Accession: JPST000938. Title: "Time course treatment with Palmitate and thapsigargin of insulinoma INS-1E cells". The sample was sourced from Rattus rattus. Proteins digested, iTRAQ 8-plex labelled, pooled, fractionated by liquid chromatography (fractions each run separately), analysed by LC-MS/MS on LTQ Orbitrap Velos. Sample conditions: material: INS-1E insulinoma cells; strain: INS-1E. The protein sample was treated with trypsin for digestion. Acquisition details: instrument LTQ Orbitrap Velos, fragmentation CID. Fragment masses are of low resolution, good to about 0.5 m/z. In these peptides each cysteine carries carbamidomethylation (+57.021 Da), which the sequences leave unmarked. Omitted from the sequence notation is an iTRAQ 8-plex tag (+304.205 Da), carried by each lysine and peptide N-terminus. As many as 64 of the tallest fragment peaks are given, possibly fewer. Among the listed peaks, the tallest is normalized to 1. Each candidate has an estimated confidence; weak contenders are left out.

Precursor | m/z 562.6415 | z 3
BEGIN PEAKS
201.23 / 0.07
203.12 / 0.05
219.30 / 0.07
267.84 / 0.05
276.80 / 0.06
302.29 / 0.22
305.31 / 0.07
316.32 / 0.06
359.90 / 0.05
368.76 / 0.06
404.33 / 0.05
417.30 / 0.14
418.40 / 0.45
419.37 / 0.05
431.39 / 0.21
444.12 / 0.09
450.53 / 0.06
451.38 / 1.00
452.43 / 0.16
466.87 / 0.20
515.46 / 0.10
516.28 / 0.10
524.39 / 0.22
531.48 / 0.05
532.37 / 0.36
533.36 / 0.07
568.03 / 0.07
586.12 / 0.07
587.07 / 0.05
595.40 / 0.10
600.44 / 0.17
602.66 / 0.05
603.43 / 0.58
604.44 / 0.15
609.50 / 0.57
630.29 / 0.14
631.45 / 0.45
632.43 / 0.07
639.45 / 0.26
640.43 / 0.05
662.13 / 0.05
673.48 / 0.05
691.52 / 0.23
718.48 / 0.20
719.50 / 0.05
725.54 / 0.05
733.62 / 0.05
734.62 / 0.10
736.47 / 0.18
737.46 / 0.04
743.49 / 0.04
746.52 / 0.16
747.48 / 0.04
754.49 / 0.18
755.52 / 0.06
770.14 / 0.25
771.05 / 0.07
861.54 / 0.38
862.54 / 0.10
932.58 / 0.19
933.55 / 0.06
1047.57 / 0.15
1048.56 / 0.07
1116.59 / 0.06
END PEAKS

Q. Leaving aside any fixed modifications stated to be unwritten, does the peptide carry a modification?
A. No, none to report.

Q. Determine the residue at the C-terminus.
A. K, that is, lysine.

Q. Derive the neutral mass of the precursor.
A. M = (m/z − 1.00728) × 3 = 1684.903 Da.

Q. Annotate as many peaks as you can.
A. 451.38 y1 +K, 276.80 y2++ +T, 639.45 y3 +S, 754.49 y4 +D, 418.40 b1 +L, 532.37 b2 +N, 631.45 b3 +V, 746.52 b4 +D, 861.54 b5 +D, 431.39 b5++, 932.58 b6 +A, 466.87 b6++, 1047.57 b7 +D, 524.39 b7++, 568.03 b8++ +S, 736.47 y4-H2O, 404.33 y5-H2O++, 1116.59 b8-H2O, 609.50 b9-H2O++, 603.43 a3, 718.48 a4, 515.46 b7-H2O++ or b2-NH3, 419.37 b1 isotope, 452.43 y1 isotope, 533.36 b2 isotope, 632.43 b3 isotope, 640.43 y3 isotope, 747.48 b4 isotope, 755.52 y4 isotope, 862.54 b5 isotope, 933.55 b6 isotope, 1048.56 b7 isotope

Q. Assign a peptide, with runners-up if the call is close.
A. LNVDDADSTK - 99%

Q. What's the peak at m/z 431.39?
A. m/z 431.39 = b5++; the first 5 residues (LNVDD), charge 2+.